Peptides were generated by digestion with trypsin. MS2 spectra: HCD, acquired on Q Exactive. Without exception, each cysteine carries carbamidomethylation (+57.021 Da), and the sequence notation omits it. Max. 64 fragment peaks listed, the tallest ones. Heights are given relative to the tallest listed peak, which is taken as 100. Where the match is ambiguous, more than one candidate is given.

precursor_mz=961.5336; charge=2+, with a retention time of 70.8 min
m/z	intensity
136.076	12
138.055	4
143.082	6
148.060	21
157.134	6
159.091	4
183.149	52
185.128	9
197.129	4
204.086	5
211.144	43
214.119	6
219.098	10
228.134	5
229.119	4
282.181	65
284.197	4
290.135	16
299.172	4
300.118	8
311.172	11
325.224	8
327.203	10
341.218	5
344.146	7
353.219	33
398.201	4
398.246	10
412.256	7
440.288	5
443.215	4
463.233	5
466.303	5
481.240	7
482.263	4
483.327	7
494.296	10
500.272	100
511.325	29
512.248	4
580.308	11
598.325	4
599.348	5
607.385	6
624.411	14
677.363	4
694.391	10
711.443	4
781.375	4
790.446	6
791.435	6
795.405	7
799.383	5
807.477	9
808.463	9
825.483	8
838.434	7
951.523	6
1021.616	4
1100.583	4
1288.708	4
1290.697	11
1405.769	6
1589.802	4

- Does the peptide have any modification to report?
  Modifications to report: none.

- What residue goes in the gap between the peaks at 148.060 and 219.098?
  Here the gap is 71.038, a match for alanine (A) with its residue mass of 71.037.

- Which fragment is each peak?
  148.060 → y(1)
219.098 → y(2)
290.135 → y(3)
500.272 → y(5)
599.348 → y(6)
185.128 → b(2)
284.197 → b(3)
511.325 → b(5)
624.411 → b(6)
711.443 → b(7)
825.483 → b(8)
1021.616 → b(10)
482.263 → y(5)-H2O
494.296 → b(5)-NH3
607.385 → b(6)-NH3
807.477 → b(8)-H2O
808.463 → b(8)-NH3
1405.769 → b(14)-NH3
157.134 → a(2)
483.327 → a(5)
282.181 → int(PIA)
311.172 → int(NPV)
327.203 → int(IVN)
341.218 → int(NLI)
353.219 → int(PIAA)
398.201 → int(SNPV)
440.288 → int(IVNL)
598.325 → int(PVNSTV)

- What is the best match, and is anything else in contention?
  AIVNLISNPVNSTVPIAAE [98%]